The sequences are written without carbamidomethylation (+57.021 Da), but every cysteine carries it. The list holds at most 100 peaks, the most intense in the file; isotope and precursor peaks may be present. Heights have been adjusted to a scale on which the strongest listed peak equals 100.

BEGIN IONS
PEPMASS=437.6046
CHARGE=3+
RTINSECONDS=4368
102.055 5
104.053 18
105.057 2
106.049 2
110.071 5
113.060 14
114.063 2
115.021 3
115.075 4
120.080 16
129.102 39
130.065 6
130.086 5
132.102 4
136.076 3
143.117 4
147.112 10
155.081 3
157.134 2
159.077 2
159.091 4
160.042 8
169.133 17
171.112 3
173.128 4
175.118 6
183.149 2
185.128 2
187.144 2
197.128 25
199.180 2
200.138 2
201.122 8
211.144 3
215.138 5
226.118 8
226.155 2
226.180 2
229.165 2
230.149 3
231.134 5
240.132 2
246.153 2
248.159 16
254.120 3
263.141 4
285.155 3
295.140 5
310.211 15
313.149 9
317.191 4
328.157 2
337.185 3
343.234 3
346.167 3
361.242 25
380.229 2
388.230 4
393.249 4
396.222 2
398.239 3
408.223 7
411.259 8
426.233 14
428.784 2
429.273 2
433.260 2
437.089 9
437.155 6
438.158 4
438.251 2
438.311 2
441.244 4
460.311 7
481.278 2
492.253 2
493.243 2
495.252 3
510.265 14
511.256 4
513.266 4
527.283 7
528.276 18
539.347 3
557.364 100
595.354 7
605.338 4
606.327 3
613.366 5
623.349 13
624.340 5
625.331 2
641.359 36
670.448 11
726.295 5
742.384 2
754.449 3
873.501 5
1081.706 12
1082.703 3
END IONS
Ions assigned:
557.364,y5
129.102,y1-H2O
641.359,b7
197.128,int(PV)
361.242,y3
528.276,b6
169.133,int(PV-CO)
248.159,y2
310.211,int(LPV)
510.265,b6-H2O
426.233,int(PGASL)
623.349,b7-H2O
670.448,y6
147.112,y1
313.149,int(SPGA)
201.122,int(SL)
411.259,int(SLLP)
226.118,int(PGA)
460.311,y4
215.138,int(LT)
231.134,y2-NH3
130.086,y1-NH3
613.366,a7
173.128,int(SL-CO)
441.244,b5
155.081,int(PG)
754.449,b8
211.144,int(LP)
230.149,y2-H2O
343.234,y3-H2O
187.144,int(LT-CO)
183.149,int(LP-CO)
159.077,int(AS)
Peptide call: KSPGASLLPVLTK
Confidence: confident, 99%
Modified residues: none; Matched intensity: 62%; Cleavages seen: 8 of 12; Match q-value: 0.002; From protein: Triokinase/FMN cyclase (Tkfc, Q8VC30); Taxon: Mus musculus; Measured neutral mass: 1309.792 Da

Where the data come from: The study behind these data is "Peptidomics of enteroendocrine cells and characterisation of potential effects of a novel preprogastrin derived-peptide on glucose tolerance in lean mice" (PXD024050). This sample is of Mus musculus origin. The peptides were measured without protease digestion. Mass spectrometer used: Q Exactive.